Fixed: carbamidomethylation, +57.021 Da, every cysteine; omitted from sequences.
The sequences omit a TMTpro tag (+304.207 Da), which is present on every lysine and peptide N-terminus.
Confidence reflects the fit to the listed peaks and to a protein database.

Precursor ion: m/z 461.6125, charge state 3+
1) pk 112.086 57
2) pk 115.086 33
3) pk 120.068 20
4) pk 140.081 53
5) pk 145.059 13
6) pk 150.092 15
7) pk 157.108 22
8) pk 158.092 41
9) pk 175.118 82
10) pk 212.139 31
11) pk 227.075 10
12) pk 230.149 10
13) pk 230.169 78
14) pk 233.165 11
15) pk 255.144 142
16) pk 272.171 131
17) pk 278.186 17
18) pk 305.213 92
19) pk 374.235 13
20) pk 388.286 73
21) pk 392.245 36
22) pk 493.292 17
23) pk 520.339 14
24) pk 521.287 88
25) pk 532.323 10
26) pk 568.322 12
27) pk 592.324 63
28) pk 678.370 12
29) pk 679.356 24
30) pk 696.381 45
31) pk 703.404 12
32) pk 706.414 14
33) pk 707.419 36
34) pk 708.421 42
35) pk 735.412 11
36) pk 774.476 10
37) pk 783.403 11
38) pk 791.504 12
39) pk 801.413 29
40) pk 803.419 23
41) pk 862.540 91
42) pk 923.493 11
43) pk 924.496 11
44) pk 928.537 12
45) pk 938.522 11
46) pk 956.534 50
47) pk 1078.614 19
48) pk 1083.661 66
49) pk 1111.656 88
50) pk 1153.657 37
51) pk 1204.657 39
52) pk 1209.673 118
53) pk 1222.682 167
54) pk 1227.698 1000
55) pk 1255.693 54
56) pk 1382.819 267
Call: SEASKPR
Certainty: almost certain, 99%
Mods: only the fixed ones
Bonds covered: 6 of 6
Annotation:
1) pk 112.086 57 <R-NH3 immonium>
2) pk 115.086 33 <unassigned>
3) pk 120.068 20 <unassigned>
4) pk 140.081 53 <unassigned>
5) pk 145.059 13 <unassigned>
6) pk 150.092 15 <unassigned>
7) pk 157.108 22 <y1-H2O>
8) pk 158.092 41 <y1-NH3>
9) pk 175.118 82 <y1>
10) pk 212.139 31 <unassigned>
11) pk 227.075 10 <unassigned>
12) pk 230.149 10 <unassigned>
13) pk 230.169 78 <unassigned>
14) pk 233.165 11 <unassigned>
15) pk 255.144 142 <y2-NH3>
16) pk 272.171 131 <y2>
17) pk 278.186 17 <unassigned>
18) pk 305.213 92 <cleaved tag>
19) pk 374.235 13 <unassigned>
20) pk 388.286 73 <unassigned>
21) pk 392.245 36 <b1>
22) pk 493.292 17 <a2>
23) pk 520.339 14 <unassigned>
24) pk 521.287 88 <b2>
25) pk 532.323 10 <unassigned>
26) pk 568.322 12 <unassigned>
27) pk 592.324 63 <b3>
28) pk 678.370 12 <unassigned>
29) pk 679.356 24 <b4>
30) pk 696.381 45 <unassigned>
31) pk 703.404 12 <unassigned>
32) pk 706.414 14 <unassigned>
33) pk 707.419 36 <unassigned>
34) pk 708.421 42 <unassigned>
35) pk 735.412 11 <unassigned>
36) pk 774.476 10 <y4-NH3>
37) pk 783.403 11 <unassigned>
38) pk 791.504 12 <y4>
39) pk 801.413 29 <unassigned>
40) pk 803.419 23 <unassigned>
41) pk 862.540 91 <y5>
42) pk 923.493 11 <unassigned>
43) pk 924.496 11 <unassigned>
44) pk 928.537 12 <unassigned>
45) pk 938.522 11 <unassigned>
46) pk 956.534 50 <unassigned>
47) pk 1078.614 19 <unassigned>
48) pk 1083.661 66 <a5>
49) pk 1111.656 88 <b5>
50) pk 1153.657 37 <unassigned>
51) pk 1204.657 39 <unassigned>
52) pk 1209.673 118 <unassigned>
53) pk 1222.682 167 <unassigned>
54) pk 1227.698 1000 <unassigned>
55) pk 1255.693 54 <unassigned>
56) pk 1382.819 267 <precursor>

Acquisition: For digestion, trypsin was used. Measured on Orbitrap Exploris 480. Where isotope peaks gave a fragment's charge, it was converted to its singly charged m/z.